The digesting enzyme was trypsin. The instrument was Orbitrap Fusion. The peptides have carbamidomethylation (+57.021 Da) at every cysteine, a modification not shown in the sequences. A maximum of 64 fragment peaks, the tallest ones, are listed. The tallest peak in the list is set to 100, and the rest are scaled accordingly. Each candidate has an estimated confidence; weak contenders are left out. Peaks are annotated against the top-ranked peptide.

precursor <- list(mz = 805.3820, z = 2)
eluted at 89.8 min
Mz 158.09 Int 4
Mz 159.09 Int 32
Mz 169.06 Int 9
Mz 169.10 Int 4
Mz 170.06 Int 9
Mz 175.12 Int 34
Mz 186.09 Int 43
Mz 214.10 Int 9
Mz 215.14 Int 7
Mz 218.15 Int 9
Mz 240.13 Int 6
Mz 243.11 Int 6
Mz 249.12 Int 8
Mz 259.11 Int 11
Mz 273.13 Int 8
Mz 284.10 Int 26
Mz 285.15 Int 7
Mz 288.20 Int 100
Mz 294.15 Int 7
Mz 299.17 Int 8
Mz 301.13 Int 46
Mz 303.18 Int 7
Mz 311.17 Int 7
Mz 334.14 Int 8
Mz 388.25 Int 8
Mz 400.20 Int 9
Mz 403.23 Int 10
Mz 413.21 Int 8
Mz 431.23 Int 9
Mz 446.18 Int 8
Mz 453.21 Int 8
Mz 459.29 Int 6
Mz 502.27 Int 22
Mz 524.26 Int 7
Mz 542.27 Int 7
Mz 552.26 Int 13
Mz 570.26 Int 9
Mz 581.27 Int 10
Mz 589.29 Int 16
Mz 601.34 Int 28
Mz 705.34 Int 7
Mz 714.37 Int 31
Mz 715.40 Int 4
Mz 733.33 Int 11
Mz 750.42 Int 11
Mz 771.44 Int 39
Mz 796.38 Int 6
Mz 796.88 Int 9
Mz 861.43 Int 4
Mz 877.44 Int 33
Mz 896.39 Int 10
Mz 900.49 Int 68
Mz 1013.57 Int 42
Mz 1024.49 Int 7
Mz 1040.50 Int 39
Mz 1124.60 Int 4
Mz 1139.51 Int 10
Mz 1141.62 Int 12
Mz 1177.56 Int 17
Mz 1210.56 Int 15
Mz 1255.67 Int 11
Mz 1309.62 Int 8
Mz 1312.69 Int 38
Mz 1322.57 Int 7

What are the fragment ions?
{"175.12": "y1 +R", "288.20": "y2 +I", "403.23": "y3 +D", "714.37": "y6 +PVD", "877.44": "y7 +Y", "1040.50": "y8 +Y", "1177.56": "y9 +H", "589.29": "y9^2", "334.14": "b3 +EFG", "570.26": "b5 +VH", "733.33": "b6 +Y", "896.39": "b7 +Y", "1322.57": "b11", "158.09": "y1-NH3", "259.11": "b2-H2O", "552.26": "b5-H2O", "249.12": "a2", "542.27": "a5", "705.34": "a6", "796.38": "p-H2O^2", "796.88": "p-NH3^2", "294.15": "int GVH", "400.20": "int VHY"}

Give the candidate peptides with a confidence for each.
* EFGVHYYPVDDIR - 99%
Probable co-eluting peptide: GQIGNQIEGIVAQQR (2+), giving b2 186.09, b3 299.17, y2 303.18, y3 431.23, y4 502.27, y5 601.34, y7 771.44, y8 900.49, y9 1013.57, y10 1141.62, y11 1255.67, y12 1312.69